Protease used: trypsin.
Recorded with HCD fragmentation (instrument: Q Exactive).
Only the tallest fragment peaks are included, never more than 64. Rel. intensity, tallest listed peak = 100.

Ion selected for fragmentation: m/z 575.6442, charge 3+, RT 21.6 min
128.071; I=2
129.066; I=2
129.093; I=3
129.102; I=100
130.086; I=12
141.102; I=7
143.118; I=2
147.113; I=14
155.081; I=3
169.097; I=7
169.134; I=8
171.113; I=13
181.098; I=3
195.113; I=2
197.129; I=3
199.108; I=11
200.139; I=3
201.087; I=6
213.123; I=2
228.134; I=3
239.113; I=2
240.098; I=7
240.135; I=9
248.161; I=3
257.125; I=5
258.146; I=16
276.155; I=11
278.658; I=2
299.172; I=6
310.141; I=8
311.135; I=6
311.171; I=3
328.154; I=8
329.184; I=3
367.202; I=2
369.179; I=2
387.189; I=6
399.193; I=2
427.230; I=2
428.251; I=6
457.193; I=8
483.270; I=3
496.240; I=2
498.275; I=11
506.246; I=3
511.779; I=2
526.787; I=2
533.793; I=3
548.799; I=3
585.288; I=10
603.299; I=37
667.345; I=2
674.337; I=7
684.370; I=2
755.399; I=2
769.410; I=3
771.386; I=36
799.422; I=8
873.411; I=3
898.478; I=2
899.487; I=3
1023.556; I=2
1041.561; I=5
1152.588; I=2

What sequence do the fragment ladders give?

The 3+ precursor ion, m/z 575.6442, has neutral mass 1723.911 Da.

Reading the y ions from the C-terminus, with water plus a proton (19.018) as the start:
y1 147.113: +128.095 = K
y2 276.155: +129.042 = E
y4 506.246: +230.091 = a gap that may be E + T, or M + V (this step gives no order)
y5 603.299: +97.053 = P
y6 674.337: +71.038 = A
y7 771.386: +97.049 = P
y8 899.487: +128.101 = K
y10 1041.561: +142.074 = a gap consistent with A + A
From: last y ion; to: whole peptide (MH+); difference: 683.36 = residues not identified by this step

The b series goes from the N-terminus, and its starting value is a proton (1.007):
b2 258.146: +257.139 = a gap that may be E + K, or R + T (this step gives no order)
b3 329.184: +71.038 = A
b4 428.251: +99.067 = V
b6 684.370: +256.119 = a gap consistent with Q + Q
b7 755.399: +71.029 = A

The complement of y 899.487 lies 71.04 from b 755.399: A

Together the steps give (257.139 Da)AV(256.119 Da)AAKPAP(230.091 Da)EK, with each open stretch written as its mass.

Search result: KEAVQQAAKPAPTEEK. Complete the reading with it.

The gap of 257.139 is KE, calculated 257.138.
The gap of 256.119 is QQ, calculated 256.117.
The gap of 230.091 is TE, calculated 230.090.
The whole peptide comes to 1723.910 Da, against 1723.911 measured.

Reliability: near certain
Matched peaks: 147.11 = y1 | 276.16 = y2 | 506.25 = y4 | 603.30 = y5 | 674.34 = y6 | 771.39 = y7 | 899.49 = y8 | 1041.56 = y10 | 258.15 = b2 | 329.18 = b3 | 428.25 = b4 | 278.66 = b5++ | 684.37 = b6 | 755.40 = b7 | 129.10 = y1-H2O | 130.09 = y1-NH3 | 387.19 = y3-H2O | 585.29 = y5-H2O | 1023.56 = y10-H2O | 1152.59 = y11-NH3 | 240.14 = b2-H2O | 311.17 = b3-H2O | 667.35 = b6-NH3 | 141.10 = internal-PA-CO | 143.12 = internal-AV-CO | 169.10 = internal-PA | 171.11 = internal-AV | 181.10 = internal-PT-H2O | 199.11 = internal-PT | 200.14 = internal-AK | 201.09 = internal-EA | 228.13 = internal-VQ | 257.13 = internal-QQ | 299.17 = internal-AVQ | 310.14 = internal-PTE-H2O | 328.15 = internal-PTE | 427.23 = internal-AVQQ | 457.19 = internal-PTEE | 496.24 = internal-PAPTE